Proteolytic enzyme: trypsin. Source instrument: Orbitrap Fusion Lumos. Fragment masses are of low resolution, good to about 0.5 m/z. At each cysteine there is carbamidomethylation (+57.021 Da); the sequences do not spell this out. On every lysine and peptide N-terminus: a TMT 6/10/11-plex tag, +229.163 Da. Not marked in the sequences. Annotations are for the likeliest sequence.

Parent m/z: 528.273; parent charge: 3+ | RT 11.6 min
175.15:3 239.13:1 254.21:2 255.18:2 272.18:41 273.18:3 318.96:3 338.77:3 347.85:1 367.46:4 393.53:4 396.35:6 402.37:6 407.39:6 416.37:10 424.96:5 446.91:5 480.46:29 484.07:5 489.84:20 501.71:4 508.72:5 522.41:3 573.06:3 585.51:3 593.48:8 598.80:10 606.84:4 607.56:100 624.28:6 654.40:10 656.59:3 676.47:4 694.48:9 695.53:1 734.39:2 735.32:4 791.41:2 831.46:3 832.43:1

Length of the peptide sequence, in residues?
The peptide is 11 residues long.

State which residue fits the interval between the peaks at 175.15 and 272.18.
The observed gap, 97.03, agrees with the residue mass of proline (P), 97.05.

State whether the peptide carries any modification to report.
Yep: phosphorylation on S9.

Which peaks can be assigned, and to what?
- 175.15: y1 +R
- 272.18: y2 +P
- 624.28: y5 +GQS[+79.9663]
- 593.48: b3 +HLL
- 694.48: b4 +T
- 831.46: b5 +H
- 416.37: b5^2
- 573.06: b8^2 +QGQ
- 654.40: y6-H3PO4
- 735.32: y6-NH3
- 791.41: y7-H3PO4
- 396.35: y7-H3PO4^2
- 446.91: y8-H3PO4^2
- 676.47: b4-H2O
- 407.39: b5-H2O^2
- 607.56: b9-H3PO4^2
- 480.46: b2 or b6^2
- 695.53: b4 13C
- 832.43: b5 13C

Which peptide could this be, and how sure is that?
HLLTHQGQS[+79.9663]PR
Confidence: high, 99%
Not ruled out: none in contention

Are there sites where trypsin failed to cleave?
It has none.

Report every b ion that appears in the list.
b3, b4, b5 and b8.